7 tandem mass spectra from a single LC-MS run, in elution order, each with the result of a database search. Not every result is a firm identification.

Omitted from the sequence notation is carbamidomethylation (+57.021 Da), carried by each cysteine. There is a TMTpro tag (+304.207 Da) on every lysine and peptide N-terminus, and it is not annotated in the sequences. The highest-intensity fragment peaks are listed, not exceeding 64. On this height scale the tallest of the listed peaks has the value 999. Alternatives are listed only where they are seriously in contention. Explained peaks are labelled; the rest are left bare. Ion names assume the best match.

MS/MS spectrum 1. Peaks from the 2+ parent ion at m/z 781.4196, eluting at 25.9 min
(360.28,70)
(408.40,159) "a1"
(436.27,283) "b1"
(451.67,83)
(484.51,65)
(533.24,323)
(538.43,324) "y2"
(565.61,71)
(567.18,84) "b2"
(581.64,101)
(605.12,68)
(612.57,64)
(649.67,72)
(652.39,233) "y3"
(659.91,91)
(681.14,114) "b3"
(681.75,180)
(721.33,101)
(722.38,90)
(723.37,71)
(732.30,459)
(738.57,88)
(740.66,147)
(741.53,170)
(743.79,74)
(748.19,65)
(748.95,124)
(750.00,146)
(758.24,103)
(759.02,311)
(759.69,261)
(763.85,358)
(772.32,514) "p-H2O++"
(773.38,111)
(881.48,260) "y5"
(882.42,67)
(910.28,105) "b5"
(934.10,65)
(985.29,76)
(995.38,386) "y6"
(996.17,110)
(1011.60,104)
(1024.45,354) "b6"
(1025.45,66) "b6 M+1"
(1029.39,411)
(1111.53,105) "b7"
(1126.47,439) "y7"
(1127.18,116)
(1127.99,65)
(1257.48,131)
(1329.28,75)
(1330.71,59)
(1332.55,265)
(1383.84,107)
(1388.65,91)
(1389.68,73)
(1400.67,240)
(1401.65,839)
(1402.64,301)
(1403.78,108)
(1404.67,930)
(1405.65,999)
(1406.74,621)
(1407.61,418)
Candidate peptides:
1) MMNTQNSK	98%
Elemental formula: C52[13C]14H114N14[15N]4O20S2
Matched intensity: 25%
Cleavages seen: 6 of 7
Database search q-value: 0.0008
Peptide ends: one end was not made by the enzyme

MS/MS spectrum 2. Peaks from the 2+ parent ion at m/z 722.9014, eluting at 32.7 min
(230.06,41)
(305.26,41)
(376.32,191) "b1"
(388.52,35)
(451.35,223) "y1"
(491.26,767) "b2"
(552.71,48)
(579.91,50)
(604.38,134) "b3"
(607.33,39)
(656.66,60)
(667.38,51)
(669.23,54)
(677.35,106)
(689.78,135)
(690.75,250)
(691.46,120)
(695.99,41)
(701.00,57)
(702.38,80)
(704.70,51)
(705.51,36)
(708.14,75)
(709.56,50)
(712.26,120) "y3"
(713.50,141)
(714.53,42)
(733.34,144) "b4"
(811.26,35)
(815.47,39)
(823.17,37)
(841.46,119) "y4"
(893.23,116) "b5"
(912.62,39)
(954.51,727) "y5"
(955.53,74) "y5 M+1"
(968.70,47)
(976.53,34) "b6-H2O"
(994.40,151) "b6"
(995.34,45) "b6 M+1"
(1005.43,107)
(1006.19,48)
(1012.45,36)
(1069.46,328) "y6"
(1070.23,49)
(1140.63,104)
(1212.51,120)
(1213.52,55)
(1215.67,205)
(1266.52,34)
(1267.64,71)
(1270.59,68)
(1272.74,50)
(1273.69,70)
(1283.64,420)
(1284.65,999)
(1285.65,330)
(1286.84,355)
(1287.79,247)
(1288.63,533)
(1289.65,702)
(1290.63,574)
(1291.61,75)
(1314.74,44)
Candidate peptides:
1) ADLECTK	99%
Elemental formula: C49[13C]14H107N11[15N]4O20S
Matched intensity: 31%
Cleavages seen: 6 of 6
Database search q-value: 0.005
Source protein: Complement C3 (C3, P01027)
Position in protein: 657-663
Taxon: Mus musculus

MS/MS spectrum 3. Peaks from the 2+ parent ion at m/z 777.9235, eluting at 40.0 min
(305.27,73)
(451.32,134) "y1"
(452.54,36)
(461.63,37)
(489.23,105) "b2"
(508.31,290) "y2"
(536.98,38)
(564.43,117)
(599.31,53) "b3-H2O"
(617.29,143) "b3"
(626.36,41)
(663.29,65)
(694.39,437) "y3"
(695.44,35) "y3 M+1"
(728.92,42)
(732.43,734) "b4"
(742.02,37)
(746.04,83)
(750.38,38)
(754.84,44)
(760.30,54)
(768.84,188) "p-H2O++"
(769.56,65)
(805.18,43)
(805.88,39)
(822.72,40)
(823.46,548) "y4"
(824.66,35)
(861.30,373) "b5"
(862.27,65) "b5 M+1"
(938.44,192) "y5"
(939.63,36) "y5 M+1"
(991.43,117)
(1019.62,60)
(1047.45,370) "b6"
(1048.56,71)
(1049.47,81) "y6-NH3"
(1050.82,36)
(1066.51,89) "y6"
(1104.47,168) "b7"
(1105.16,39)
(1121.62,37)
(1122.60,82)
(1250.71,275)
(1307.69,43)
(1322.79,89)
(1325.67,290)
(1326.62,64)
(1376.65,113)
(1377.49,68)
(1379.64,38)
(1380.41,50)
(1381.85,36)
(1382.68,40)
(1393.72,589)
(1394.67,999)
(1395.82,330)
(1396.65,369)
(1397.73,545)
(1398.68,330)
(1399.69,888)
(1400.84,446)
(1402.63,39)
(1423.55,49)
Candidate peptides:
1) PSQDEWGK	99%
Elemental formula: C57[13C]14H109N13[15N]4O21
Matched intensity: 36%
Cleavages seen: 6 of 7
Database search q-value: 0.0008

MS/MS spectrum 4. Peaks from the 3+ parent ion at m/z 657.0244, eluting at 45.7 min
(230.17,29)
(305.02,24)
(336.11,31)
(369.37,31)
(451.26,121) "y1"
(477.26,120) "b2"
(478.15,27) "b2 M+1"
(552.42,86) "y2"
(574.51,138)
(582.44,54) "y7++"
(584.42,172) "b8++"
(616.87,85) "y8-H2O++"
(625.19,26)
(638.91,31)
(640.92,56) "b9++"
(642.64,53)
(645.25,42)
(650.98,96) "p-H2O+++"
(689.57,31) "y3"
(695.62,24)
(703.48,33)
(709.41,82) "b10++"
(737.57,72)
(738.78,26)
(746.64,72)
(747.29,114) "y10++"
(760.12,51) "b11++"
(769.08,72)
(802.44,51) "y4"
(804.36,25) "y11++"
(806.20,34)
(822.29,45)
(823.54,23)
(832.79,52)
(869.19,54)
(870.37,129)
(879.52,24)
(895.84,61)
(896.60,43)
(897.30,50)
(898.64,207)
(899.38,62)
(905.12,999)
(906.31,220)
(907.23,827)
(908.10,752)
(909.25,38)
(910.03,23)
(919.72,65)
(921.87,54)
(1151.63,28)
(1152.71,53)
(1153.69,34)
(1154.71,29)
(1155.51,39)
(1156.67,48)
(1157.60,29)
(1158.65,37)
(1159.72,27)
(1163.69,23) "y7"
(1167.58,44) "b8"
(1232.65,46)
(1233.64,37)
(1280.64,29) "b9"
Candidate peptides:
1) GDNQSPIELHTK plus a sodium ion in place of a proton (+21.982 Da), site not determined	90%
Source protein: Carbonic anhydrase 3 (Ca3, P16015)
Position in protein: 25-36
Taxon: Mus musculus

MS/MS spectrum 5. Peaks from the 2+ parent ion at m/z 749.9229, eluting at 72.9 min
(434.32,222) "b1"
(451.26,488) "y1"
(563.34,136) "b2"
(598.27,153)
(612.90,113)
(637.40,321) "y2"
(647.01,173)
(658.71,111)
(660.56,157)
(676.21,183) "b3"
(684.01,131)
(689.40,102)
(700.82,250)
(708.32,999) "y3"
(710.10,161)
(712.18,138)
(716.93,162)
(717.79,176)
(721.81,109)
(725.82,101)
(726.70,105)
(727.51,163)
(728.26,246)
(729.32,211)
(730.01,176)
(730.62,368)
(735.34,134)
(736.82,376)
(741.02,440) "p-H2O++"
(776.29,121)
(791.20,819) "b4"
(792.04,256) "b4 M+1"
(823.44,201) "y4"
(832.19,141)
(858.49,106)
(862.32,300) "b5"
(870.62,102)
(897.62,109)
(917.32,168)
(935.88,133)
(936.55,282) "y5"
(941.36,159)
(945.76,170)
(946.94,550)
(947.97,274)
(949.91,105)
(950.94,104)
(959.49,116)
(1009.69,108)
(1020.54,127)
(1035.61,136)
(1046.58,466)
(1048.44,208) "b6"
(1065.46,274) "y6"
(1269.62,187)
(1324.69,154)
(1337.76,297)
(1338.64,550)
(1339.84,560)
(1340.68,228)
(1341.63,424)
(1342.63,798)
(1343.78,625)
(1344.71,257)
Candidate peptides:
1) EELDAWK	99%
Elemental formula: C56[13C]14H109N11[15N]4O20
Matched intensity: 32%
Cleavages seen: 6 of 6
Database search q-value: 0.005
Source protein: von Willebrand factor A domain-containing protein 8 (Vwa8, Q8CC88)
Position in protein: 221-227
Taxon: Mus musculus

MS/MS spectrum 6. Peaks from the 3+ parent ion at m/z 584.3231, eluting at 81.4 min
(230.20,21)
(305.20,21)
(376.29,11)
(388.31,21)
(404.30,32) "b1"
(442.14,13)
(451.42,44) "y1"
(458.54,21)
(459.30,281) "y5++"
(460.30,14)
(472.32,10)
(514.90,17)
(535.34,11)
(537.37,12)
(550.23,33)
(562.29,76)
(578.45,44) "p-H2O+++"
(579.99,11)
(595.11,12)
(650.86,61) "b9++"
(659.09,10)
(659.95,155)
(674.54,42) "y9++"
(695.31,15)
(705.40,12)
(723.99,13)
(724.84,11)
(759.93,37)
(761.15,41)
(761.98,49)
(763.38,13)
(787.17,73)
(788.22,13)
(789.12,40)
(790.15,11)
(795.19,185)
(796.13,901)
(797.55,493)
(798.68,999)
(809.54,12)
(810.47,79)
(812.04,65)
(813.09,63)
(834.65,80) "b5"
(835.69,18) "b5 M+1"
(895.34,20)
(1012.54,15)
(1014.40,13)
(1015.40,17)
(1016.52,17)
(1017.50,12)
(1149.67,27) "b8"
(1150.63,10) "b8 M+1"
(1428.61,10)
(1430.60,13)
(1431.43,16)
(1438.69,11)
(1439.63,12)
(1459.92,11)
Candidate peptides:
1) VMIGESIDEK with a sodium ion in place of a proton (+21.982 Da) (unlocalised)	40%

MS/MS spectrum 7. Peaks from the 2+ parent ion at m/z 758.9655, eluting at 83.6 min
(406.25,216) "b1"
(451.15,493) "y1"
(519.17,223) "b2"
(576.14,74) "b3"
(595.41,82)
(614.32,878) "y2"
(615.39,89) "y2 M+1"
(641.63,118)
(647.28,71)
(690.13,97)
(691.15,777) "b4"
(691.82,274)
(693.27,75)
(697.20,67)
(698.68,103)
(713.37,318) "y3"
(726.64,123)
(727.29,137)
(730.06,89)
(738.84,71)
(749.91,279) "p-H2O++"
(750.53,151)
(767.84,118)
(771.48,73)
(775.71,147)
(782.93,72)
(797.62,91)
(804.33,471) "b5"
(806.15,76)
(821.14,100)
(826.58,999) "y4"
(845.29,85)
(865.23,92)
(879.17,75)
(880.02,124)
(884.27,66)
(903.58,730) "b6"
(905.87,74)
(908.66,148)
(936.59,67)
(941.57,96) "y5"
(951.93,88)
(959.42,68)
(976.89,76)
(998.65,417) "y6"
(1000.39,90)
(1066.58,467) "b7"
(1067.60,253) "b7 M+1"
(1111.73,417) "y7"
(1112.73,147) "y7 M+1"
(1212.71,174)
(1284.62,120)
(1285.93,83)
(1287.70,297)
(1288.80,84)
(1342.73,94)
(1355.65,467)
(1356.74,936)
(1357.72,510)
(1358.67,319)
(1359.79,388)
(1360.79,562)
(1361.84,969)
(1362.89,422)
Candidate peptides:
1) TLGDIVYK	99%
Elemental formula: C58[13C]14H119N11[15N]4O19
Matched intensity: 46%
Cleavages seen: 7 of 7
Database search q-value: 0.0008
Source protein: Fatty acid-binding protein, liver (Fabp1, P12710)
Position in protein: 114-121
Taxon: Mus musculus
Peptide ends: one end was not made by the enzyme

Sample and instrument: Origin (species): Mus musculus. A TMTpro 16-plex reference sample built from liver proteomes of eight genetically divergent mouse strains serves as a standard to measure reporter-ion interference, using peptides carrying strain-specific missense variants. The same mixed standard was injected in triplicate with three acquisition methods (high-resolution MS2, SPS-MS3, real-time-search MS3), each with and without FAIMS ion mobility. Sample details: material: liver; mixed channels: liver from 8 mouse strains (129S1/SvImJ, A/J, C57BL/6J, CAST/EiJ, NOD/ShiLtJ, NZO/HlLtJ, PWK/PhJ, WSB/EiJ). The peptides come from proteins digested with trypsin. The fragmentation method was CID, and the measurements were made on Orbitrap Eclipse. Fragment tolerance: 0.5 m/z.